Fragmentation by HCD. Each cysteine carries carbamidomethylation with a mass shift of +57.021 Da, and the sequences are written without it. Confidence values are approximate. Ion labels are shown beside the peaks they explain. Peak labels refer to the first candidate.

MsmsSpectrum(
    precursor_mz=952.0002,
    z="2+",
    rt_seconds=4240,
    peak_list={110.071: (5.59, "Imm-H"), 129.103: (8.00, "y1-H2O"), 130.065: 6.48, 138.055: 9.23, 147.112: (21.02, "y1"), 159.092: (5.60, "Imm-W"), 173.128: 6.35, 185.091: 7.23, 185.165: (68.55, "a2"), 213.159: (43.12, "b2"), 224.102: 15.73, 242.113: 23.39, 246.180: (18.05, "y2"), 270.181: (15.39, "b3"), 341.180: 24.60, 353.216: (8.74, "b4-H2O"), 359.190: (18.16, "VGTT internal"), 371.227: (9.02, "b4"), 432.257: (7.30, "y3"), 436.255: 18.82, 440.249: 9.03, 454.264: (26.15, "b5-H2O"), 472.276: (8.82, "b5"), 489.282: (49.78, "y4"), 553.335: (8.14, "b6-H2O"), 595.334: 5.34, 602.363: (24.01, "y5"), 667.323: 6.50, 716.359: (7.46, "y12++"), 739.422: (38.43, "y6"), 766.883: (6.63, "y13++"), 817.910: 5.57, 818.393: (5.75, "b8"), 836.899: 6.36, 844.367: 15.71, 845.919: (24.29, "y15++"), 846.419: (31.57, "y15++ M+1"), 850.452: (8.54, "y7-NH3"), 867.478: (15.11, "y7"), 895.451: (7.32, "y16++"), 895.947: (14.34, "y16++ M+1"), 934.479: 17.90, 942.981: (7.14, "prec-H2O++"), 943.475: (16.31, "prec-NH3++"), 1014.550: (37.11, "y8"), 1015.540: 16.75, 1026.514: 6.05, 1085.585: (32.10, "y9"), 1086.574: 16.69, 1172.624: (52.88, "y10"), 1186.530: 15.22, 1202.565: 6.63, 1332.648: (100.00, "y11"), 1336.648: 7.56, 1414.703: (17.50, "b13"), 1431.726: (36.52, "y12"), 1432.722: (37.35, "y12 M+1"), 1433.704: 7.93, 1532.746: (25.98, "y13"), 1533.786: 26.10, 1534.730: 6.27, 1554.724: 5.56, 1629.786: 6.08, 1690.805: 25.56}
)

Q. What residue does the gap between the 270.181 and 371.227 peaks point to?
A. The interval measures 101.046 and matches threonine (T), residue mass 101.048.

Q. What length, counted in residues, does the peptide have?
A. 17 residues in total.

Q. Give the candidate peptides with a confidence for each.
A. LVGTTVCSAFQHLGWVK
Certainty: very strong, 99%